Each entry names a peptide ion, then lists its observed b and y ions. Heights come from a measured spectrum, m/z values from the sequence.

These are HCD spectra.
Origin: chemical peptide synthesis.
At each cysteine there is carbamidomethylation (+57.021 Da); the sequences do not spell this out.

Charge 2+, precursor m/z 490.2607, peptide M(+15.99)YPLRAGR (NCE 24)
175.119 = 62 = y1 / 303.178 = 29 = y3 / 311.106 = 61 = b2 / 335.211 = 100 = y6²⁺ / 669.415 = 84 = y6 / 805.403 = 41 = b7

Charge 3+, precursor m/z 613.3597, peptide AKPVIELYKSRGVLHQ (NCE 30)
147.076 = 20 = y1 / 200.139 = 24 = b2 / 284.135 = 9 = y2 / 397.219 = 4 = y3 / 398.725 = 1 = y7²⁺ / 462.772 = 1 = y8²⁺ / 544.304 = 2 = y9²⁺ / 553.309 = 2 = y5
600.846 = 3 = y10²⁺ / 665.367 = 8 = y11²⁺ / 709.410 = 1 = y6 / 721.909 = 24 = y12²⁺ / 771.444 = 7 = y13²⁺ / 796.442 = 4 = y7 / 819.970 = 100 = y14²⁺ / 846.501 = 2 = b15²⁺
924.537 = 3 = y8 / 1087.601 = 4 = y9 / 1200.685 = 2 = y10 / 1329.727 = 1 = y11 / 1442.811 = 1 = y12

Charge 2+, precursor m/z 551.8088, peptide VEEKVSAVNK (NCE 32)
147.113 = 44 = y1 / 229.118 = 100 = b2 / 261.156 = 69 = y2 / 358.161 = 19 = b3 / 373.232 = 12 = y7²⁺ / 431.261 = 14 = y4 / 437.753 = 50 = y8²⁺ / 478.756 = 2 = b9²⁺
486.256 = 19 = b4 / 502.275 = 50 = y9²⁺ / 518.293 = 69 = y5 / 585.324 = 28 = b5 / 617.362 = 84 = y6 / 672.356 = 7 = b6 / 743.393 = 21 = b7 / 745.457 = 46 = y7
842.462 = 23 = b8 / 874.499 = 77 = y8 / 956.505 = 8 = b9 / 1003.542 = 21 = y9

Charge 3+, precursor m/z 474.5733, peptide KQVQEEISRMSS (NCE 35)
106.050 = 37 = y1 / 193.082 = 10 = y2 / 242.648 = 4 = b4²⁺ / 257.161 = 9 = b2 / 307.169 = 4 = b5²⁺ / 324.122 = 3 = y3 / 340.673 = 3 = y6²⁺ / 356.229 = 26 = b3
371.690 = 1 = b6²⁺ / 480.223 = 15 = y4 / 484.288 = 12 = b4 / 549.799 = 8 = b9²⁺ / 567.255 = 100 = y5 / 613.330 = 17 = b5 / 615.319 = 3 = b10²⁺ / 658.835 = 1 = b11²⁺
680.340 = 48 = y6 / 742.373 = 16 = b6 / 809.382 = 10 = y7 / 938.425 = 3 = y8

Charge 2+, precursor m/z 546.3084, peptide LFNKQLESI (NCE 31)
132.102 = 85 = y1 / 219.134 = 100 = y2 / 261.160 = 40 = b2 / 480.761 = 52 = b8²⁺ / 489.766 = 49 = y8²⁺ / 631.356 = 45 = b5 / 831.457 = 44 = y7 / 960.515 = 34 = b8

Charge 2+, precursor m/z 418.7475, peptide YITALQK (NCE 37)
147.113 = 33 = y1 / 275.171 = 73 = y2 / 277.155 = 18 = b2 / 378.202 = 3 = b3 / 388.255 = 65 = y3 / 449.239 = 2 = b4 / 459.293 = 36 = y4 / 560.340 = 100 = y5
673.424 = 15 = y6

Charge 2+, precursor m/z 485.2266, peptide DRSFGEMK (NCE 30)
147.113 = 48 = y1 / 272.135 = 3 = b2 / 278.153 = 49 = y2 / 359.167 = 1 = b3 / 407.196 = 1 = y3 / 412.174 = 1 = b7²⁺ / 427.713 = 28 = y7²⁺ / 464.217 = 3 = y4
506.236 = 4 = b4 / 563.257 = 13 = b5 / 611.286 = 2 = y5 / 692.300 = 100 = b6 / 698.318 = 5 = y6 / 823.340 = 27 = b7

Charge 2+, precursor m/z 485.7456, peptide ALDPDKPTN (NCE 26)
133.061 = 6 = y1 / 185.128 = 44 = b2 / 234.108 = 1 = y2 / 300.155 = 37 = b3 / 331.161 = 12 = y3 / 336.172 = 29 = y6²⁺ / 393.685 = 22 = y7²⁺ / 450.227 = 1 = y8²⁺
459.256 = 5 = y4 / 574.283 = 7 = y5 / 671.336 = 100 = y6 / 737.383 = 1 = b7 / 786.363 = 67 = y7 / 838.430 = 2 = b8 / 899.447 = 1 = y8

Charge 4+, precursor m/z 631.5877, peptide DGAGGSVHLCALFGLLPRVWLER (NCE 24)
173.056 = 21 = b2 / 175.119 = 1 = y1 / 244.093 = 12 = b3 / 301.114 = 3 = b4 / 358.136 = 1 = b5 / 462.607 = 2 = y11³⁺ / 478.277 = 1 = y7²⁺ / 500.301 = 1 = y12³⁺
513.227 = 1 = b11²⁺ / 534.819 = 1 = y8²⁺ / 569.769 = 1 = b12²⁺ / 591.361 = 1 = y9²⁺ / 603.325 = 1 = y4 / 619.872 = 10 = y10²⁺ / 660.705 = 3 = y16³⁺ / 693.406 = 12 = y11²⁺
693.728 = 3 = y17³⁺ / 722.738 = 5 = y18³⁺ / 741.745 = 19 = y19³⁺ / 749.948 = 2 = y12²⁺ / 760.753 = 100 = y20³⁺ / 784.432 = 22 = y21³⁺ / 803.439 = 2 = y22³⁺ / 865.482 = 3 = y14²⁺
922.024 = 1 = y15²⁺ / 990.554 = 1 = y16²⁺ / 1025.447 = 1 = b11 / 1138.531 = 1 = b12

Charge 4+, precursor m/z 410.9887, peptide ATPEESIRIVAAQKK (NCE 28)
147.113 = 14 = y1 / 173.092 = 18 = b2 / 237.655 = 1 = y4²⁺ / 273.174 = 1 = y5²⁺ / 275.208 = 4 = y2 / 371.908 = 1 = y10³⁺ / 403.266 = 2 = y3 / 414.922 = 1 = y11³⁺
457.301 = 1 = y8²⁺ / 457.937 = 1 = y12³⁺ / 474.303 = 3 = y4 / 490.288 = 100 = y13³⁺ / 513.843 = 1 = y9²⁺ / 523.970 = 1 = y14³⁺ / 545.341 = 5 = y5 / 557.359 = 7 = y10²⁺
621.880 = 22 = y11²⁺ / 644.409 = 2 = y6 / 686.401 = 29 = y12²⁺